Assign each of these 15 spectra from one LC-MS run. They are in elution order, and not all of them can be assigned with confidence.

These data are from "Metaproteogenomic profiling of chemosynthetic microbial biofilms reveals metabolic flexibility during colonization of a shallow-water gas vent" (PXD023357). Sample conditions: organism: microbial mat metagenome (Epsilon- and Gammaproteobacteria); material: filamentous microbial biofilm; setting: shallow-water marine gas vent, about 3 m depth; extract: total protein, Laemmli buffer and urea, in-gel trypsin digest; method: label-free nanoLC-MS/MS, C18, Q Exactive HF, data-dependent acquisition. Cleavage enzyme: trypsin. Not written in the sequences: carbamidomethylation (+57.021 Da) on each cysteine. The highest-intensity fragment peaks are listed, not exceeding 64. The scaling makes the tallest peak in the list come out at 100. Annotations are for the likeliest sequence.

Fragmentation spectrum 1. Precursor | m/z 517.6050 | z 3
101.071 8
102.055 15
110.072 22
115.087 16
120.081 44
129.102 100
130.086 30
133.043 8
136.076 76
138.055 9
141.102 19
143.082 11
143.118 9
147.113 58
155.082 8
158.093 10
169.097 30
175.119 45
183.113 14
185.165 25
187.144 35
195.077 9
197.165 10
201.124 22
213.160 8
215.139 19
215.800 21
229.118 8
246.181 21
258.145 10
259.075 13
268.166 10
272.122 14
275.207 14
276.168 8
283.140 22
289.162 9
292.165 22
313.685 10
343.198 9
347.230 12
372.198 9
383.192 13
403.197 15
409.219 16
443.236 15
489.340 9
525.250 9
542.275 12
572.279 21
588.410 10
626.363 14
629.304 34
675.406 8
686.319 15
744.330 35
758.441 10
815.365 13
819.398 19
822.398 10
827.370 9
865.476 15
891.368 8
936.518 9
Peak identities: 101.071 imm. Q; 129.102 y1-H2O; 130.086 y1-NH3; 136.076 imm. Y; 147.113 y1; 215.139 y4-NH3^2; 246.181 y2; 283.140 PGQ internal; 347.230 y3; 525.250 b5-NH3; 542.275 b5; 675.406 y6
Call: KMPGQYGNTQVTVK 0.90
Calculated monoisotopic mass: 1549.7923 Da

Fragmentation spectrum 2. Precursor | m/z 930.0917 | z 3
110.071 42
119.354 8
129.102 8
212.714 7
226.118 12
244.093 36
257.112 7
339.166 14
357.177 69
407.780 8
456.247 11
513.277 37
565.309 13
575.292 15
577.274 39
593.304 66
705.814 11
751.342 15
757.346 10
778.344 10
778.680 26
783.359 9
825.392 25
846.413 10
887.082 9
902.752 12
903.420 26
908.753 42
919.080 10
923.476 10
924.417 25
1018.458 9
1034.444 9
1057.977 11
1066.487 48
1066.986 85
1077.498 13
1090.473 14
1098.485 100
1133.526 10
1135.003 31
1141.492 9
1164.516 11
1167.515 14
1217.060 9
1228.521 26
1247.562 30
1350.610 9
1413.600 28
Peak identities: 110.071 imm. H; 244.093 b2; 339.166 b3-H2O; 357.177 b3; 456.247 b4; 513.277 y5-CH4SO; 565.309 a5; 575.292 b5-H2O; 577.274 y5; 593.304 b5; 825.392 y7; 887.082 y24^3; 908.753 parent-CH4SO^3; 924.417 parent-NH3^3; 1034.444 b9; 1066.487 y20-CH4SO^2; 1066.986 y20-CH4SO^2+i; 1077.498 y10-CH4SO; 1098.485 y20^2; 1133.526 b10; 1141.492 y10; 1228.521 y11; 1247.562 b11; 1413.600 y13
Call: ENLVHPNDDVNKGQSSNDTFPTGM[+15.9949]R 0.99
Calculated monoisotopic mass: 2787.2518 Da

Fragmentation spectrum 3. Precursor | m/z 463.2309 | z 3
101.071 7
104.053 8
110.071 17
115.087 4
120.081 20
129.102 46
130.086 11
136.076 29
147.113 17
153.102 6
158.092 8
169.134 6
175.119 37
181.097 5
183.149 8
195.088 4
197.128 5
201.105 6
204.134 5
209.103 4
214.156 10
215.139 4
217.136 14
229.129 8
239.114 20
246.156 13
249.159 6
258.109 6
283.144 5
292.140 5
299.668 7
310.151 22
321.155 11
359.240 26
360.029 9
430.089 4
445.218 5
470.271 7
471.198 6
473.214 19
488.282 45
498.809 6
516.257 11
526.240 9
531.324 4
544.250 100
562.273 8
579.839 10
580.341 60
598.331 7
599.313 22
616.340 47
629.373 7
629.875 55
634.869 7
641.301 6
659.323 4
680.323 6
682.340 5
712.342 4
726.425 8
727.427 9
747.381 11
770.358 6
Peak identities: 101.071 imm. Q; 104.053 imm. M; 110.071 imm. H; 136.076 imm. Y; 158.092 y1-NH3; 175.119 y1; 209.103 HA internal; 229.129 y2-NH3; 239.114 b2; 246.156 y2; 258.109 QE internal; 292.140 b3-H2O; 299.668 y5-H2O^2; 310.151 b3; 321.155 b6^2; 359.240 y3; 445.218 a4; 470.271 y4-H2O; 473.214 b4; 488.282 y4; 516.257 a5; 526.240 b5-H2O; 544.250 b5; 598.331 y5-H2O; 599.313 y5-NH3; 616.340 y5; 641.301 b6; 747.381 y6
Call: THAYAPMQEIAR 0.99
Calculated monoisotopic mass: 1386.6714 Da

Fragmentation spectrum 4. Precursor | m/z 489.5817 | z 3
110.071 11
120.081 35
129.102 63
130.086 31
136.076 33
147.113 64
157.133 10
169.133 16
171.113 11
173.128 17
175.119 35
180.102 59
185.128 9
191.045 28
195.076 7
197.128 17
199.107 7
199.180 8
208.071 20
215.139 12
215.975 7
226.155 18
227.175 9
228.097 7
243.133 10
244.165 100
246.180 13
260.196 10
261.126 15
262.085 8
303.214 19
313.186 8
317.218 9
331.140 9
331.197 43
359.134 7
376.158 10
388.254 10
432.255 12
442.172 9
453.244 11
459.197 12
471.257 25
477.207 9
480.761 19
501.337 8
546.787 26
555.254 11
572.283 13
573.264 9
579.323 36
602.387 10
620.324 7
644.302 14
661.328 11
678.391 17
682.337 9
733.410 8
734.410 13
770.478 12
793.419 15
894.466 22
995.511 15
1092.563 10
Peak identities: 120.081 imm. F; 175.119 y1; 197.128 b2-CH4SO; 261.126 b2; 303.214 y2; 359.134 M[+15.9949]NP internal; 432.255 y3; 546.787 y9^2; 555.254 b5-H2O; 573.264 b5; 579.323 y4; 678.391 y5; 793.419 y6; 894.466 y7; 995.511 y8; 1092.563 y9
Call: LM[+15.9949]NPTTDVFEKR 0.80; or IM[+15.9949]NPTTDVFEKR 0.20
The I/L forms fit the peaks equally well.

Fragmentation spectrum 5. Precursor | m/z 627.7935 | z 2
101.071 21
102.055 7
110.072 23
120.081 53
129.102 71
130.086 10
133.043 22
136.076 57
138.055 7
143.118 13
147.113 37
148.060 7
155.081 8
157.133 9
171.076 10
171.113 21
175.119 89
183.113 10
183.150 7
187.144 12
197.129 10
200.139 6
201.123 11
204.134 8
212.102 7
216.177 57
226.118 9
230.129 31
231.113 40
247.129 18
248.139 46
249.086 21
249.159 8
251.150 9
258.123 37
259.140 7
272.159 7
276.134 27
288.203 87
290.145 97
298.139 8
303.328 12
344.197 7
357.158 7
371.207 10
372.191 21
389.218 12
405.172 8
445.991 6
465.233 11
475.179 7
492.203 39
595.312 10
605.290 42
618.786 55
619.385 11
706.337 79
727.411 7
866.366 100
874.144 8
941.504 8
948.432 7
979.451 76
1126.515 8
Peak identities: 101.071 a1; 120.081 imm. F; 133.043 imm. C(cam); 175.119 y1; 183.113 IS-H2O internal; 201.123 IS internal; 248.139 a2; 258.123 b2-H2O; 276.134 b2; 290.145 y2; 371.207 b3-H2O; 372.191 b3-NH3; 389.218 b3; 405.172 y3; 475.179 y4-NH3; 492.203 y4; 605.290 y5; 618.786 parent-H2O^2; 706.337 y6; 866.366 y7; 979.451 y8; 1126.515 y9
Call: QFICTISDDR 0.99
Calculated monoisotopic mass: 1253.5710 Da

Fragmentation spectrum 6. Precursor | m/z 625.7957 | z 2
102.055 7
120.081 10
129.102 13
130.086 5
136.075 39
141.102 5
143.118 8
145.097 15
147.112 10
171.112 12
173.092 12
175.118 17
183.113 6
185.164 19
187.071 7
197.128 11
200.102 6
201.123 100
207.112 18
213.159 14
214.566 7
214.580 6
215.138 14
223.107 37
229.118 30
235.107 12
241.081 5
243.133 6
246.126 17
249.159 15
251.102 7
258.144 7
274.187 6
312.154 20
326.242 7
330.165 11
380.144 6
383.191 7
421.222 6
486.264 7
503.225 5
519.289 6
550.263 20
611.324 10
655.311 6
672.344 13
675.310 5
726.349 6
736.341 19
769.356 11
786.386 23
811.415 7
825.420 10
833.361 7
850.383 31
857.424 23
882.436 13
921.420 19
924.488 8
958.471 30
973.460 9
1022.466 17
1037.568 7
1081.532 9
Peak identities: 102.055 imm. E; 175.118 y1; 201.123 a2; 229.118 b2; 274.187 y2; 312.154 b3-H2O; 330.165 b3; 383.191 b4-H2O; 421.222 y3; 486.264 y4-CH4SO; 503.225 y8-NH3^2; 550.263 y4; 672.344 y5-CH4SO; 736.341 y5; 786.386 y6-CH4SO; 833.361 y6-NH3; 850.383 y6; 857.424 y7-CH4SO; 921.420 y7; 958.471 y8-CH4SO; 1022.466 y8
Call: DITANWEM[+15.9949]VR 0.99
Calculated monoisotopic mass: 1249.5761 Da

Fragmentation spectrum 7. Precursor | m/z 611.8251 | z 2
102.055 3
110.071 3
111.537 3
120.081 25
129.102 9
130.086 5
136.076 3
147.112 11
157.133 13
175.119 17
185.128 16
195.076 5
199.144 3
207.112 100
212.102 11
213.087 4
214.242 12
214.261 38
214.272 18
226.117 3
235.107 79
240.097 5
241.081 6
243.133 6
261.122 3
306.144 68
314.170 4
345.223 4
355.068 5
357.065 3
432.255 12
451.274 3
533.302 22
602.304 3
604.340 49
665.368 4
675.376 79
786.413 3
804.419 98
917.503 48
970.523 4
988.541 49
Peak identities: 102.055 imm. E; 120.081 imm. F; 157.133 AI-CO internal; 175.119 y1; 185.128 AI internal; 207.112 a2; 235.107 b2; 243.133 IE internal; 306.144 b3; 314.170 AIE internal; 345.223 y3; 432.255 y4; 533.302 y5; 604.340 y6; 675.376 y7; 786.413 y8-H2O; 804.419 y8; 917.503 y9; 970.523 y10-H2O; 988.541 y10
Call: SFAIEAATSGIR 0.99
Calculated monoisotopic mass: 1221.6354 Da

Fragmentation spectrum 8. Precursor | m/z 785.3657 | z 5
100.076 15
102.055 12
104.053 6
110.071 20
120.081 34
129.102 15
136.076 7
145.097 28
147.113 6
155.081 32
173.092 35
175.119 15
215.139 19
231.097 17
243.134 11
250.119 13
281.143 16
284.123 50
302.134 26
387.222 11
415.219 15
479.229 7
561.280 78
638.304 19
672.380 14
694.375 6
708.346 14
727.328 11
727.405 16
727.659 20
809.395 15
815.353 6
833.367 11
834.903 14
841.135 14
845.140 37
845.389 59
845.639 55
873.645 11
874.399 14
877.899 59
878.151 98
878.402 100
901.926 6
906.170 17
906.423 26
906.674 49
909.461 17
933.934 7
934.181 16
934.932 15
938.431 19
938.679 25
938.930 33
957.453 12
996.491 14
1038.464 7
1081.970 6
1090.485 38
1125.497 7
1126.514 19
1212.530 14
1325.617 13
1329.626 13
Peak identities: 102.055 imm. E; 104.053 imm. M; 110.071 imm. H; 120.081 imm. F; 145.097 a2; 155.081 b2-H2O; 173.092 b2; 175.119 y1; 281.143 y5^2; 284.123 b3-H2O; 302.134 b3; 387.222 a4; 415.219 b4; 561.280 y5; 708.346 y6; 727.328 y20^3; 727.659 y20^3+i; 809.395 y7; 1038.464 y9; 1081.970 y20-NH3^2; 1090.485 y20^2; 1125.497 y10; 1126.514 y31^3; 1212.530 y11
Call: ATEIMGGDFTKENLVHPNDDVNKGQSSNDTFPTGMR 0.90
Calculated monoisotopic mass: 3921.7898 Da

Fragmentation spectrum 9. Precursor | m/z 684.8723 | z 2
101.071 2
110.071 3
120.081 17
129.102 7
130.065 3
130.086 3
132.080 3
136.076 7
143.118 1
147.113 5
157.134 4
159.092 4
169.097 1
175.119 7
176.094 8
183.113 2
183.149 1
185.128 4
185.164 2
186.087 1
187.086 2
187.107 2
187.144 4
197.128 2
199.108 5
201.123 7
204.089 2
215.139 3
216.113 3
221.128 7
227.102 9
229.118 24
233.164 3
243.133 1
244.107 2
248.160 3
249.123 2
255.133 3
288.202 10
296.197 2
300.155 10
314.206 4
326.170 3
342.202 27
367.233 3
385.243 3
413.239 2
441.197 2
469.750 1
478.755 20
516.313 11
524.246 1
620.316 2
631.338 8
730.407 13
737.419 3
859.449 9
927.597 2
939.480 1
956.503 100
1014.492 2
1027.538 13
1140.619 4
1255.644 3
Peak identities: 157.134 LA-CO internal; 169.097 AP internal; 175.119 y1; 185.128 LA internal; 199.108 PE-CO internal; 201.123 a2; 215.139 EI-CO internal; 227.102 PE internal; 229.118 b2; 243.133 EI internal; 288.202 y2; 300.155 DLA internal; 314.206 a3; 326.170 PEV internal; 342.202 b3; 385.243 a4; 413.239 b4; 441.197 PEVD internal; 469.750 y8-H2O^2; 478.755 y8^2; 516.313 y4; 631.338 y5; 730.407 y6; 859.449 y7; 939.480 y8-NH3; 956.503 y8; 1027.538 y9; 1140.619 y10; 1255.644 y11
Call: LDLAPEVDVEIR 0.99
Calculated monoisotopic mass: 1367.7296 Da

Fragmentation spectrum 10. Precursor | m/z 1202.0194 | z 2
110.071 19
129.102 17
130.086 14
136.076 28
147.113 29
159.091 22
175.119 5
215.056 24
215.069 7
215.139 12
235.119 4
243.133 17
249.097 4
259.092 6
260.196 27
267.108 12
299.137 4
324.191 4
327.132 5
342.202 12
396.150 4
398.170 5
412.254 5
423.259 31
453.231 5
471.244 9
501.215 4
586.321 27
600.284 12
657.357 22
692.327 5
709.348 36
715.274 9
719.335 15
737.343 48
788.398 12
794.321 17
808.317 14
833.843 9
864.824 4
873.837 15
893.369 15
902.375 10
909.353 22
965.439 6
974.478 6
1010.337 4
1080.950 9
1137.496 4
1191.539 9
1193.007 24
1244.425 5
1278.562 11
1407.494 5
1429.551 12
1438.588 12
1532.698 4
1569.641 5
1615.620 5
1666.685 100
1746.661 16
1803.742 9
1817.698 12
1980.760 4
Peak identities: 110.071 imm. H; 129.102 y1-H2O; 130.086 y1-NH3; 136.076 imm. Y; 147.113 y1; 159.091 imm. W; 215.139 a2; 235.119 HP internal; 243.133 b2; 249.097 EH-H2O internal; 259.092 EE internal; 260.196 y2; 267.108 EH internal; 299.137 YY-CO internal; 324.191 b3-H2O; 327.132 YY internal; 342.202 b3; 396.150 EEH internal; 398.170 AYY internal; 423.259 y3; 453.231 b4-H2O; 471.244 b4; 586.321 y4; 600.284 b5; 657.357 y5; 709.348 a6; 715.274 b12^2; 719.335 b6-H2O; 737.343 b6; 788.398 y6; 808.317 b13^2; 833.843 y13^2; 864.824 b14-H2O^2; 873.837 b14^2; 893.369 y14-H2O^2; 902.375 y14^2; 909.353 b15^2; 965.439 b8; 974.478 y7; 1080.950 y17^2; 1137.496 y18^2; 1191.539 y9; 1193.007 parent-H2O^2; 1278.562 y10; 1429.551 b12; 1438.588 y11; 1569.641 y12; 1615.620 b13; 1666.685 y13; 1746.661 b14; 1803.742 y14; 1817.698 b15; 1980.760 b16
Call: ELVEEHPMCSGCWMAYYIK 0.99
Calculated monoisotopic mass: 2402.0204 Da

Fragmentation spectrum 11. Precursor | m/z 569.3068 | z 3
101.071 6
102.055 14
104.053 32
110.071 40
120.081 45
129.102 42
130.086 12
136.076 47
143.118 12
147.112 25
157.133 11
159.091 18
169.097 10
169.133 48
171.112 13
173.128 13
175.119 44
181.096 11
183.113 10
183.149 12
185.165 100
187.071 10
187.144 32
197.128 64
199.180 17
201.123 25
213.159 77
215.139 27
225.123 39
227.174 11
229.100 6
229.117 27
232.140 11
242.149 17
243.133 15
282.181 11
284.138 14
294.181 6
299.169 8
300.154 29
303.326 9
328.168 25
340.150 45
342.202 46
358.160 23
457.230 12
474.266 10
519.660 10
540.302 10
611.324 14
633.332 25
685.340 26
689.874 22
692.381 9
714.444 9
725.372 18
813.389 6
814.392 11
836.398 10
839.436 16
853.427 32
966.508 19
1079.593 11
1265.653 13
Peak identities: 101.071 imm. Q; 102.055 imm. E; 104.053 imm. M; 110.071 imm. H; 175.119 y1; 229.100 b2; 232.140 y2; 300.154 IGE internal; 328.168 b3; 474.266 y4; 540.302 y9^2; 611.324 y5; 633.332 y11^2; 689.874 y12^2; 725.372 y6; 836.398 y7-NH3; 853.427 y7; 966.508 y8; 1079.593 y9; 1265.653 y11
Call: MPVIGELIQNHELGR 0.99
Calculated monoisotopic mass: 1704.8981 Da

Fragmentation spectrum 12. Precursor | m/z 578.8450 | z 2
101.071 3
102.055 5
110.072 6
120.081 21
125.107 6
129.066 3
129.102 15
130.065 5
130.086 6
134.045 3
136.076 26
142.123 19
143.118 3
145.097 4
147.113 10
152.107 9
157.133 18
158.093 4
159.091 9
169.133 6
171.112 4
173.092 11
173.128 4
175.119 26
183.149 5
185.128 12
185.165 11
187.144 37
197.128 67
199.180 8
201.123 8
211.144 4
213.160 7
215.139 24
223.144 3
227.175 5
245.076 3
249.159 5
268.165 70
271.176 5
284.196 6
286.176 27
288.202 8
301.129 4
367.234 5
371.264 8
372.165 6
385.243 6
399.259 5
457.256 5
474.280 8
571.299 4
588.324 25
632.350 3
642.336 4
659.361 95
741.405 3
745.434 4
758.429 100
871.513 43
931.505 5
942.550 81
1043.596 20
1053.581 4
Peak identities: 143.118 VA-CO internal; 145.097 TA-CO internal; 157.133 AL-CO internal; 158.093 y1-NH3; 159.091 imm. W; 171.112 VA internal; 173.092 TA internal; 175.119 y1; 185.128 AL internal; 185.165 LV-CO internal; 187.144 a2; 197.128 b2-H2O; 213.160 LV internal; 215.139 b2; 268.165 b3-H2O; 271.176 y2-NH3; 284.196 ALV internal; 286.176 b3; 288.202 y2; 301.129 NW internal; 371.264 a4; 372.165 ANW internal; 385.243 TALV internal; 399.259 b4; 457.256 y3-NH3; 474.280 y3; 571.299 y4-NH3; 588.324 y4; 642.336 y5-NH3; 659.361 y5; 741.405 y6-NH3; 758.429 y6; 871.513 y7; 942.550 y8; 1043.596 y9
Call: LTALVANWIR 0.99
Calculated monoisotopic mass: 1155.6764 Da

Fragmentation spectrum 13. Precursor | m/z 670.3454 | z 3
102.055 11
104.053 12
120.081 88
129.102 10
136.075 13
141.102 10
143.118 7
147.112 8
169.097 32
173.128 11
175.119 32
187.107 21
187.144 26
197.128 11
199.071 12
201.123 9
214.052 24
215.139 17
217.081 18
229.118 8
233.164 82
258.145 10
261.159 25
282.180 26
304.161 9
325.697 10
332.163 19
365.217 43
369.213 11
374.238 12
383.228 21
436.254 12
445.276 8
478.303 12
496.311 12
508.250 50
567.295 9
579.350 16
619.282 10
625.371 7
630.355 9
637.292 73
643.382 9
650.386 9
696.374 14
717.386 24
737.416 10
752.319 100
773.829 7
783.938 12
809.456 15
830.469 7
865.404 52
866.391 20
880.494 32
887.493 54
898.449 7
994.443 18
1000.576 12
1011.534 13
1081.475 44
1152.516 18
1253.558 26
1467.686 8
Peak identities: 102.055 imm. E; 120.081 imm. F; 141.102 PA-CO internal; 169.097 PA internal; 175.119 y1; 187.144 LT-CO internal; 197.128 LT-H2O internal; 199.071 SE-H2O internal; 201.123 ID-CO internal; 215.139 LT internal; 217.081 SE internal; 229.118 ID internal; 233.164 a2; 261.159 b2; 282.180 LPA internal; 304.161 y2; 383.228 PALT internal; 496.311 PALTI internal; 508.250 y4; 619.282 y5-H2O; 625.371 b6-H2O; 637.292 y5; 643.382 b6; 752.319 y6; 865.404 y7; 994.443 y8; 1081.475 y9; 1152.516 y10; 1253.558 y11; 1467.686 y13
Call: FLPALTITASEIDEGFER 0.99
Calculated monoisotopic mass: 2008.0153 Da

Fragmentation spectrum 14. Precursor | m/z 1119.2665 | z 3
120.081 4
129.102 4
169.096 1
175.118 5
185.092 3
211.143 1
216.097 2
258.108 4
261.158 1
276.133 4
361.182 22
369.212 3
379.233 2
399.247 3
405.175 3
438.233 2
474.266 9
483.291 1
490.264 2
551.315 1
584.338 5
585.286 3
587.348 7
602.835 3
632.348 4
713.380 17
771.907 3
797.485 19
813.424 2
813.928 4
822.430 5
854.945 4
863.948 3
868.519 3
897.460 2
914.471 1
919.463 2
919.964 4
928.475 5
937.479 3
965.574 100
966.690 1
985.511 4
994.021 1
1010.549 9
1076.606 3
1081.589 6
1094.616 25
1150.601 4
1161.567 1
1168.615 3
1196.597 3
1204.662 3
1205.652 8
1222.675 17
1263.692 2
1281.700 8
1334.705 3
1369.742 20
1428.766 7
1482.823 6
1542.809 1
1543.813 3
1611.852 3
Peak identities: 120.081 imm. F; 169.096 PA internal; 175.118 y1; 185.092 PS internal; 211.143 PL internal; 216.097 NT internal; 258.108 QE internal; 261.158 LF internal; 276.133 FQ internal; 361.182 y3; 369.212 PSIA internal; 379.233 PAPL internal; 399.247 y7^2; 405.175 FQE internal; 474.266 y4; 483.291 y9^2; 584.338 b6; 585.286 PTGSIE internal; 587.348 y5; 602.835 y11-H2O^2; 632.348 b13-H2O^2; 713.380 b7; 771.907 b15^2; 797.485 y7; 813.424 b16-H2O^2; 822.430 b16^2; 863.948 b17-H2O^2; 868.519 y8; 897.460 b9; 928.475 b18-H2O^2; 937.479 b18^2; 965.574 y9; 985.511 b19-NH3^2; 994.021 b19^2; 1010.549 b10; 1076.606 y10-H2O; 1081.589 b11; 1094.616 y10; 1150.601 b12-H2O; 1168.615 b12; 1204.662 y11-H2O; 1205.652 y11-NH3; 1222.675 y11; 1263.692 b13-H2O; 1281.700 b13; 1369.742 y12; 1428.766 b14; 1482.823 y13; 1542.809 b15; 1543.813 b15+i
Call: KPTGSIEPSIASLFNTTELFQEPAPLLIGER 0.99
Calculated monoisotopic mass: 3354.7711 Da

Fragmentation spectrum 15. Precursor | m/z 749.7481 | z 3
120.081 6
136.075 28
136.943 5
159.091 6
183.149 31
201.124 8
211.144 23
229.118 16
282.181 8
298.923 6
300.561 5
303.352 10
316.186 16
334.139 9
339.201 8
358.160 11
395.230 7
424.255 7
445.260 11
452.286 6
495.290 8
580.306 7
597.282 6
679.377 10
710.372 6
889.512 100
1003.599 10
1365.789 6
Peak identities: 120.081 imm. F; 136.075 imm. Y; 183.149 LP-CO internal; 201.124 a2; 211.144 LP internal; 229.118 b2; 282.181 PAL internal; 358.160 b3; 395.230 y3; 424.255 PIVN internal; 445.260 y8^2; 495.290 PIVNA internal; 580.306 y5; 597.282 b6; 679.377 y6; 710.372 b7; 889.512 y8; 1365.789 y12
Call: IDEAPALATYSLLPIVNAFTK 0.90
Calculated monoisotopic mass: 2246.2198 Da